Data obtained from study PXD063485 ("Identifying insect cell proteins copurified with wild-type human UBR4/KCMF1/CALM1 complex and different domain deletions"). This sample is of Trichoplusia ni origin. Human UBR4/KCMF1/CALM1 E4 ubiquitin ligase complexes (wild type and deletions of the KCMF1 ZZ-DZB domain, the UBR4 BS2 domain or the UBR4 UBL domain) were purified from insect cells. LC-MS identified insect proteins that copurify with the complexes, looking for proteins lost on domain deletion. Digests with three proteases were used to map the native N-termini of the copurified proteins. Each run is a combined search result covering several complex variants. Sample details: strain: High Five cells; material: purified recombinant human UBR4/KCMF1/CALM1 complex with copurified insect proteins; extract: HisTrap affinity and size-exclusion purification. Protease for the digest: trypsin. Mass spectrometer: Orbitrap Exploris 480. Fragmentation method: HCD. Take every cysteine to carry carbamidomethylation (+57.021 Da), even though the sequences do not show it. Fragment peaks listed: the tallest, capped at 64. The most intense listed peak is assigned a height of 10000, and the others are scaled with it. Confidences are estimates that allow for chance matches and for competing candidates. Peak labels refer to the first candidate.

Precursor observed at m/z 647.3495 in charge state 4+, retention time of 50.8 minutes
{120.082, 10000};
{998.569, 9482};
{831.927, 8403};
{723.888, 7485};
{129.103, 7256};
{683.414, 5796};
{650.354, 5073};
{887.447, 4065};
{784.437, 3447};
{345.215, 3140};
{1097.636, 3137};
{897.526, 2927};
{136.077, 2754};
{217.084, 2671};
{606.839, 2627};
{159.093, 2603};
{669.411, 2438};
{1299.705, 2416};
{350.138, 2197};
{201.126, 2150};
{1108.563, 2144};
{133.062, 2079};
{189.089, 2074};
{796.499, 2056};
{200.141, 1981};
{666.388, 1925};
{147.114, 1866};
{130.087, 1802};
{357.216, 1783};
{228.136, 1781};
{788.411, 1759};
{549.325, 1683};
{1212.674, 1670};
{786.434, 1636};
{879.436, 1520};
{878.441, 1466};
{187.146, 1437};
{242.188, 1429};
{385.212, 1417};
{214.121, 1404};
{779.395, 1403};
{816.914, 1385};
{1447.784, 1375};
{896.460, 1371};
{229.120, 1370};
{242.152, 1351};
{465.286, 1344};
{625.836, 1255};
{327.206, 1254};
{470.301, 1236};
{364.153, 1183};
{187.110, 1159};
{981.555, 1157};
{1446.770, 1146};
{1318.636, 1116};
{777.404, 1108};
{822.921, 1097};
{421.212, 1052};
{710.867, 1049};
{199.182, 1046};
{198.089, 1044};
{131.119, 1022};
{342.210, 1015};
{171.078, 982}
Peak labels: y(1) (147.114), y(3) (345.215), y(6) (669.411), y(7) (784.437), y(8) (897.526), y(9) (998.569), y(10) (1097.636), y(10) 2+ (549.325), y(11) (1212.674), y(11) 2+ (606.839), y(12) (1299.705), y(12) 2+ (650.354), y(13) (1446.770), y(13) 2+ (723.888), y(14) 2+ (788.411), y(15) 2+ (831.927), b(2) (242.188), b(3) (357.216), b(4) (470.301), b(6) (683.414), b(6) 2+ (342.210), b(7) (796.499), y(1)-H2O (129.103), y(1)-NH3 (130.087), y(3)-H2O (327.206), y(15)-H2O 2+ (822.921), y(16)-NH3 2+ (887.447), b(6)-NH3 (666.388), int(SE-CO) (189.089), int(NL-CO) (200.141), int(VT) (201.126), int(VN) (214.121), int(SE) (217.084), int(NL) (228.136), int(DI) (229.120), int(LQ) (242.152), int(FSD) (350.138), int(SEF) (364.153), imm. F (120.082), y(13) isotope (1447.784)
Interpretation: LKDIVNLQSEFSDVTLDRPAPTK
Assignment confidence: 0.99
Molecular formula: C114H188N30O38 | Error: -0.5 ppm | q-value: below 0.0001 | Protein's organism: Trichoplusia ni | Precursor neutral mass: 2585.369 Da